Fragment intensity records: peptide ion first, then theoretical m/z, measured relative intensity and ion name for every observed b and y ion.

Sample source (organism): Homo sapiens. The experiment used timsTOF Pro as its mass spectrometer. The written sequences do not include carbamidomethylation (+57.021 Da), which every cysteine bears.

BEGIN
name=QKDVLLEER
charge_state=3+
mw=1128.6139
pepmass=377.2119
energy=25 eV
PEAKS
236.13 : 0.30 b4++
304.16 : 0.79 y2+
372.19 : 0.93 b3+
433.20 : 0.85 y3+
471.26 : 0.44 b4+
546.29 : 1.00 y4+
659.37 : 0.58 y5+
758.44 : 0.30 y6+
END

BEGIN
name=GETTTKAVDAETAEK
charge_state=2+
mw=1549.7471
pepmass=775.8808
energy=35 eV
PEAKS
276.16 : 0.93 y2+
448.24 : 1.00 y4+
490.21 : 0.80 b5+
689.35 : 0.65 b7+
763.35 : 1.00 y7+
788.41 : 0.62 b8+
862.42 : 0.51 y8+
903.44 : 0.25 b9+
933.45 : 0.52 y9+
1061.55 : 0.58 y10+
1103.52 : 0.49 b11+
1162.59 : 0.74 y11+
1263.64 : 0.72 y12+
1275.61 : 0.81 b13+
END

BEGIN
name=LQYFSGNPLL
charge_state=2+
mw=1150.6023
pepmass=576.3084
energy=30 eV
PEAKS
342.24 : 0.60 y3+
405.21 : 1.00 b3+
552.28 : 0.78 b4+
639.31 : 0.42 b5+
696.34 : 0.50 b6+
747.40 : 0.51 y7+
810.38 : 0.80 b7+
907.43 : 0.67 b8+
1020.51 : 0.71 b9+
END

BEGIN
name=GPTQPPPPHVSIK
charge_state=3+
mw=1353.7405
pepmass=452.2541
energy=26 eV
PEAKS
256.13 : 0.90 b3+
340.71 : 0.74 y6++
347.23 : 0.78 y3+
384.19 : 0.34 b4+
389.23 : 0.90 y7++
437.76 : 0.96 y8++
446.30 : 0.51 y4+
486.29 : 0.85 y9++
578.29 : 0.66 b6+
583.36 : 0.09 y5+
680.41 : 0.79 y6+
777.46 : 1.00 y7+
874.51 : 0.71 y8+
END